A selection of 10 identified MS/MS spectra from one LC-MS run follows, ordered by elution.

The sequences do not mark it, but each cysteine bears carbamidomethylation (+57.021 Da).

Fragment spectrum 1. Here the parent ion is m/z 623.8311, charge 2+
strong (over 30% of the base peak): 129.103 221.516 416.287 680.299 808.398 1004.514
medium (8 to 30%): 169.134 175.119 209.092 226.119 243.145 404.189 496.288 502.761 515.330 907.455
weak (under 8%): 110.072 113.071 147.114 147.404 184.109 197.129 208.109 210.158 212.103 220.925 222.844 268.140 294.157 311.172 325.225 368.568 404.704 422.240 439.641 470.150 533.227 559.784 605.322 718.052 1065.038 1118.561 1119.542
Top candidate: KNPVKFEGGDR
Chance of being right: 99%
Cleavages seen: 8 of 10; Species: Homo sapiens
Peak annotations: PV-28 internal (169.13), y1 (175.12), NP-28 internal (184.11), PV internal (197.13), NP internal (212.10), b2-17 (226.12), b2 (243.15), NPV internal (311.17), PVK internal (325.23), y4 (404.19), y7^2+ (404.70), b7^2+ (422.24), y9^2+ (502.76), y5 (533.23), y10^2+ (559.78), y6 (680.30), y7 (808.40), y8 (907.46), y9 (1004.51), y10 (1118.56)

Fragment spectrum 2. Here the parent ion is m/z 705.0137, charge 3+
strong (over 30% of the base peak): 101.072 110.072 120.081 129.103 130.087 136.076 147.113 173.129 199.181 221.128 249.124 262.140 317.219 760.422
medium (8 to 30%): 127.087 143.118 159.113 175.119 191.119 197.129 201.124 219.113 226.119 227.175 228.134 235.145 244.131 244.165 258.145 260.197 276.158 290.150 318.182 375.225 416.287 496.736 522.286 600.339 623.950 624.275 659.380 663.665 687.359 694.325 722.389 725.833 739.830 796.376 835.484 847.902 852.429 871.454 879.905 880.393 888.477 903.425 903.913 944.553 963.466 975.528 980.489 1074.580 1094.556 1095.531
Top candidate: IIQHEM(+15.99)DHLQGCLFIDK
Chance of being right: 99%
Cleavages seen: 9 of 16; Species: Homo sapiens
Peak annotations: Q immonium (101.07), H immonium (110.07), F immonium (120.08), y1-18 (129.10), y1-17 (130.09), y1 (147.11), a2 (199.18), b2 (227.18), y2-18 (244.13), y2 (262.14), y3 (375.23), b12^2+ (739.83), b13^2+ (796.38), y14-64^2+ (847.90), y7 (852.43), y14^2+ (879.91), y8-17 (963.47), y8 (980.49)

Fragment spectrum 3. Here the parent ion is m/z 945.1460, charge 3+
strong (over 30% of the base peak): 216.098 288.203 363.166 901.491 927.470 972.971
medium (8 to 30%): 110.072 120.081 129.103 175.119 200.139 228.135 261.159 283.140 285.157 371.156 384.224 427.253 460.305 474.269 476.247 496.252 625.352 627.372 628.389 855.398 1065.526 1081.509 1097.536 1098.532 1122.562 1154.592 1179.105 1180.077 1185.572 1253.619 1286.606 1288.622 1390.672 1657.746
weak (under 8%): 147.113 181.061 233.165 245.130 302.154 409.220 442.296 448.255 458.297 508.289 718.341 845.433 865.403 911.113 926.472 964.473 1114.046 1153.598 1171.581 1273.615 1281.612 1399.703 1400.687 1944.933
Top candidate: SQFLINGKPFYFHGVNKHEDADIR with an M+1 precursor
Chance of being right: 90%
Cleavages seen: 14 of 23; Species: Homo sapiens
Peak annotations: H immonium (110.07), F immonium (120.08), y1 (175.12), IN-28 internal (200.14), b2 (216.10), IN internal (228.14), FL-28 internal (233.17), PF internal (245.13), FL internal (261.16), ING internal (285.16), y2 (288.20), b3 (363.17), a4 (448.26), y4 (474.27), b4 (476.25), y6 (718.34), y7 (855.40), y16-17^2+ (964.47), y16^2+ (972.97), y18^2+ (1065.53), y9 (1097.54), y9 iso1 (1098.53), b19-17^2+ (1114.05), b19^2+ (1122.56), b20-17^2+ (1171.58), y20^2+ (1179.11), b20^2+ (1180.08), y11 (1253.62), y12 (1390.67), y16 (1944.93)

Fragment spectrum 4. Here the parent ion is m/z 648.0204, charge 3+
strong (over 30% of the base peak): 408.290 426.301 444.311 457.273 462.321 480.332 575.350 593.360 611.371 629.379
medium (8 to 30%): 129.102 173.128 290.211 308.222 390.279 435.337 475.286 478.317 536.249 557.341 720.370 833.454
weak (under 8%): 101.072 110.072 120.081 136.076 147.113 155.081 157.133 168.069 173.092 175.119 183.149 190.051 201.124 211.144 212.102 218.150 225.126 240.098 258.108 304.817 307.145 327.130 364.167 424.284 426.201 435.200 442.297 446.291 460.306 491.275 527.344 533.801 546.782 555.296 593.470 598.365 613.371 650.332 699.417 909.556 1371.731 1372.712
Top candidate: (+43.01)-KGDVKPLAEQIAITAGCK
Chance of being right: 90%
Cleavages seen: 9 of 17; Species: Homo sapiens
Peak annotations: Q immonium (101.07), y1-18 (129.10), y1 (147.11), b2-17 (212.10), y2 (307.15), b3-17 (327.13), y3 (364.17), b4-17 (426.20), y4 (435.20), b9^2+ (491.28), y5 (536.25), b10-17^2+ (546.78), b10^2+ (555.30), y7 (720.37), y8 (833.45), y13 (1371.73)

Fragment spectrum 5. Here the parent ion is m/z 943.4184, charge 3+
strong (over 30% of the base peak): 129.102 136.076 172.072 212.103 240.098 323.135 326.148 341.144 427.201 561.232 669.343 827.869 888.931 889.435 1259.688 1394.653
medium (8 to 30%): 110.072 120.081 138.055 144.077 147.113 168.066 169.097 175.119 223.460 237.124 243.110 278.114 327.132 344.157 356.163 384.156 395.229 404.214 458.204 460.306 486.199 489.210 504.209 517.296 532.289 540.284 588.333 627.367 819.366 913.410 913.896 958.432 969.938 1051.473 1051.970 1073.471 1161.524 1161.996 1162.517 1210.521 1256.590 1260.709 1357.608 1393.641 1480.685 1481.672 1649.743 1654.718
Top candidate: (+43.01)-QATYGYYLGNPAEFHDSSDHHTFK
Chance of being right: 99%
Cleavages seen: 16 of 23; Species: Homo sapiens
Peak annotations: H immonium (110.07), F immonium (120.08), y1-18 (129.10), Y immonium (136.08), a1 (144.08), y1 (147.11), PA internal (169.10), b1 (172.07), NP internal (212.10), b2 (243.11), b3-18 (326.15), b3-17 (327.13), b3 (344.16), YGY internal (384.16), y3 (395.23), y7-18^2+ (427.20), b4-18 (489.21), y4 (532.29), y5 (669.34), y14-17^2+ (819.37), y14^2+ (827.87), y16^2+ (913.41), y8 (958.43), y17^2+ (969.94), y18^2+ (1051.47), y18^2+ iso1 (1051.97), y9 (1073.47), y20^2+ (1161.52), y10 (1210.52), y11 (1357.61), y14 (1654.72)

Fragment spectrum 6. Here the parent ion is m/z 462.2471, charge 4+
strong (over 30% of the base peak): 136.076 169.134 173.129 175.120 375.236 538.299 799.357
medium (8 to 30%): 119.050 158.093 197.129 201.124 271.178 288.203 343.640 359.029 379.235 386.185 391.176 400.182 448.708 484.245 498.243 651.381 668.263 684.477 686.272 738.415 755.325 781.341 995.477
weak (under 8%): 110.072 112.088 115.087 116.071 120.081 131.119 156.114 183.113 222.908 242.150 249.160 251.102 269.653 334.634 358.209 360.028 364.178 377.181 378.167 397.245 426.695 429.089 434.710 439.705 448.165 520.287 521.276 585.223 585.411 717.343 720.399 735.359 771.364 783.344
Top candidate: M(+15.99)YHHTIPVISLYSLR
Chance of being right: 99%
Cleavages seen: 12 of 14; Species: Homo sapiens
Peak annotations: H immonium (110.07), R-17 immonium (112.09), Y immonium (136.08), y1-17 (158.09), PV-28 internal (169.13), IS-28 internal (173.13), y1 (175.12), IS-18 internal (183.11), PV internal (197.13), IS internal (201.12), YS internal (251.10), y4^2+ (269.65), y2-17 (271.18), y2 (288.20), b5-18^2+ (334.63), b5^2+ (343.64), y3-17 (358.21), y3 (375.24), b6-18^2+ (391.18), PVIS internal (397.25), b6^2+ (400.18), b7-18^2+ (439.71), b3 (448.17), b7^2+ (448.71), b8^2+ (498.24), y4-18 (520.29), y4-17 (521.28), y4 (538.30), b4 (585.22), y5 (651.38), b5-18 (668.26), b5 (686.27), y6-18 (720.40), b6-64 (735.36), y6 (738.42), a6 (771.36), b6-18 (781.34), b6 (799.36), b8 (995.48)

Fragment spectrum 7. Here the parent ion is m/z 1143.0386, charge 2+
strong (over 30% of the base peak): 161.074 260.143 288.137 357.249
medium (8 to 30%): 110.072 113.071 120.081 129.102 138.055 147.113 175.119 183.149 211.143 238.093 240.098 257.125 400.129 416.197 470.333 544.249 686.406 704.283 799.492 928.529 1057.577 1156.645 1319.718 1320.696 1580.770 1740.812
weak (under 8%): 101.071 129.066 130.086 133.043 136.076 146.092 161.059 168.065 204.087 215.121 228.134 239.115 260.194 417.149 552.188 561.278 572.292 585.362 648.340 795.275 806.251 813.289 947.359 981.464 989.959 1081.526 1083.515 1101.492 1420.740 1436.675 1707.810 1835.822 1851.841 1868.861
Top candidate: (+42.01)-M(+15.99)VQQCCTYVEEITDLPIK
Chance of being right: 90%
Cleavages seen: 15 of 17; Species: Homo sapiens
Peak annotations: Q immonium (101.07), y1-18 (129.10), y1-17 (130.09), C(cam) immonium (133.04), Y immonium (136.08), y1 (147.11), y2 (260.19), y3 (357.25), y4 (470.33), y5 (585.36), y6 (686.41), y7 (799.49), y8 (928.53), y16-18^2+ (989.96), y9 (1057.58), y10 (1156.65), y11 (1319.72), y12 (1420.74), y13 (1580.77), y14 (1740.81), y15-17 (1851.84), y15 (1868.86)

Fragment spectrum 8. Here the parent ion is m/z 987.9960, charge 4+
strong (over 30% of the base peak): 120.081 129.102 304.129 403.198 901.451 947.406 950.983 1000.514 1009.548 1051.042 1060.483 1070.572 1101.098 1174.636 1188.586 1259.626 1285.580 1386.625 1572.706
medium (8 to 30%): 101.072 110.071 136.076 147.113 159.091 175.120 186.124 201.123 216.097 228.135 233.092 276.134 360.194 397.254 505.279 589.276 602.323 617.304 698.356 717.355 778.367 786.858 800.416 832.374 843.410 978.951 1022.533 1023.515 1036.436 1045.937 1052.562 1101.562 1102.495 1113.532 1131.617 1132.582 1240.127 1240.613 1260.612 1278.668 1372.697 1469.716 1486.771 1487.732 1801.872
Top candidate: GKPVYHFFGTSTFSQYTVVSDINLAKIDDDANLER with an M+1 precursor
Chance of being right: 85%
Cleavages seen: 18 of 34; Species: Homo sapiens
Peak annotations: Q immonium (101.07), H immonium (110.07), F immonium (120.08), Y immonium (136.08), y1 (175.12), b2 (186.12), PVY internal (360.19), y5 (602.32), y6 (717.36), y14^2+ (800.42), y7 (832.37), y16^2+ (901.45), y8 (947.41), y17^2+ (950.98), y18^2+ (1000.51), y19^2+ (1051.04), y9 (1060.48), y20^2+ (1132.58), y10 (1188.59), y22^2+ (1240.13), y11 (1259.63), y12 (1372.70), b13 (1469.72), y13 (1486.77), y16 (1801.87)

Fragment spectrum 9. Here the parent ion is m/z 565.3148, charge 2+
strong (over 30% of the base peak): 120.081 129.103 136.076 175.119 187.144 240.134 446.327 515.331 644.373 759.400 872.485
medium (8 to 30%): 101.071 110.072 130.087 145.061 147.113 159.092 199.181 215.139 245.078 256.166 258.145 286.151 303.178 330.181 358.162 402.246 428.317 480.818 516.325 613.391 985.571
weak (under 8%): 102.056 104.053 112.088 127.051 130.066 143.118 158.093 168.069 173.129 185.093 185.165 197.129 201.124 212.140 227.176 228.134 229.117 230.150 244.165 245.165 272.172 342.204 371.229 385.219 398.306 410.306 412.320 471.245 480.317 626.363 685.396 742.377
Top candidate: (+43.01)-TILDELVQR
Chance of being right: 99%
Cleavages seen: 8 of 8; Species: Homo sapiens
Peak annotations: Q immonium (101.07), E immonium (102.06), R-17 immonium (112.09), b1 (145.06), y1-17 (158.09), y1 (175.12), IL-28 internal (199.18), LD-28 internal (201.12), IL internal (227.18), VQ internal (228.13), LD internal (229.12), a2 (230.15), b2-18 (240.13), DE internal (245.08), b2 (258.15), y2-17 (286.15), y2 (303.18), ILD internal (342.20), LDE internal (358.16), b3 (371.23), y3-17 (385.22), y3 (402.25), ILDE internal (471.25), y4 (515.33), y5-18 (626.36), y5 (644.37), y6-17 (742.38), y6 (759.40), y7 (872.49), y8 (985.57)

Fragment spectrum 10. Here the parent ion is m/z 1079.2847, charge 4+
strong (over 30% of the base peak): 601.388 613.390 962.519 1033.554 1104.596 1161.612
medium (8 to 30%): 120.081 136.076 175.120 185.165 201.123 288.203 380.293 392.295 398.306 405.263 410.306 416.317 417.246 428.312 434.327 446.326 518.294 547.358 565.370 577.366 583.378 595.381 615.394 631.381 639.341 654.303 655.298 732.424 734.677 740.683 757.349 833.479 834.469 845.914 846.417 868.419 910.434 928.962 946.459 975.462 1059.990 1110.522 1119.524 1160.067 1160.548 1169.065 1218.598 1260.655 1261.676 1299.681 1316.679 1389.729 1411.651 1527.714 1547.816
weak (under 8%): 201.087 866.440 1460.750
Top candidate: NREELDKYWSQQIEESTTVVTTQSAEVGAAETTLTELR with an M+1 precursor
Chance of being right: 90%
Cleavages seen: 21 of 37; Species: Homo sapiens
Peak annotations: Y immonium (136.08), y1 (175.12), AE internal (201.09), TV internal (201.12), y2 (288.20), y3 (417.25), y4 (518.29), y5 (631.38), y6 (732.42), b6 (757.35), y7 (833.48), b13^2+ (845.91), b21^3+ (846.42), b7-17 (868.42), b14^2+ (910.43), y8 (962.52), b25^3+ (975.46), y9 (1033.55), b17-18^2+ (1059.99), y10 (1104.60), b18-18^2+ (1110.52), b18^2+ (1119.52), b19-18^2+ (1160.07), b19-17^2+ (1160.55), y11 (1161.61), b19^2+ (1169.07), b20^2+ (1218.60), y13 (1389.73), y14 (1460.75), y15 (1547.82)

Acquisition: Taxonomy: Homo sapiens. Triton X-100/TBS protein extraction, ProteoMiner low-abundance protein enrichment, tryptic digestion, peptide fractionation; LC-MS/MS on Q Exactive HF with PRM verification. The sample: material: liver tissue; method: LC-MS/MS, Q Exactive HF. The digest was prepared with trypsin. Fragmentation type: HCD.